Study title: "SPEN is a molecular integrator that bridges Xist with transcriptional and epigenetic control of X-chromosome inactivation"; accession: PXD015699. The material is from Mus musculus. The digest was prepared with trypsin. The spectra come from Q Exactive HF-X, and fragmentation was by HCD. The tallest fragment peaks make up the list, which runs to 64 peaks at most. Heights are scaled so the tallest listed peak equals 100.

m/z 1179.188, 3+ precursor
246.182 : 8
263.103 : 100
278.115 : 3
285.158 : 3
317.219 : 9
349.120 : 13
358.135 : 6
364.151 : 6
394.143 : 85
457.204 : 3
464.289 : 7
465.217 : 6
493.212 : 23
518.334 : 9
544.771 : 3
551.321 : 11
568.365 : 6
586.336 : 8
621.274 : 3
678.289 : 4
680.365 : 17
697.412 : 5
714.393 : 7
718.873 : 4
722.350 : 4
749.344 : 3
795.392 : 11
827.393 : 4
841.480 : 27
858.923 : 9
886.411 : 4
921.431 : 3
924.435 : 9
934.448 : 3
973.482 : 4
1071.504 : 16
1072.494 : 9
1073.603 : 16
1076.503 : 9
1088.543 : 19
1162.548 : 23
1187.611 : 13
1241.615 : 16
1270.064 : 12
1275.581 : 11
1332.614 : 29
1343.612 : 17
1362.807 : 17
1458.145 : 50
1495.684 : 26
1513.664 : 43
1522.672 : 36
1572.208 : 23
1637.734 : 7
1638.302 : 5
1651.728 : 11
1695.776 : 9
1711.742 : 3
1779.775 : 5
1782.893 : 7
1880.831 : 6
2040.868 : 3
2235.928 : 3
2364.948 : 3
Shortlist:
1) DFMVQGGDFSEGNGRGGESIYGGFFEDESFAVK (confidence 0.99)
PTMs: none | Formula: C156H219N39O54S | Calculated monoisotopic mass: 3534.5310 Da | Cleavages seen: 20 of 32 | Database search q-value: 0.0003 | Protein match: Peptidyl-prolyl cis-trans isomerase G (Ppig, A2AR02) | Taxon: Mus musculus | Stretches of unproven order: D1-F2, G7-D8, S10-N13, G14-E18, S19-I20, G23-F24, V32-K33
Assignments: y2 = 246.18; b2 = 263.10; int. YGG = 278.12; int. VQG = 285.16; y3 = 317.22; int. QGGD = 358.14; int. FSE = 364.15; b3 = 394.14; y4 = 464.29; a4 = 465.22; b4 = 493.21; y5 = 551.32; b5 = 621.27; b6 = 678.29; y6 = 680.37; y7 = 795.39; y8 = 924.44; y9 = 1071.50; y20^2+ = 1076.50; y24^2+ = 1270.06; y11 = 1275.58; y12 = 1332.61; y25^2+ = 1343.61; y28^2+ = 1458.15; y13 = 1495.68; y29-NH3^2+ = 1513.66; y15 = 1695.78; b20 = 2040.87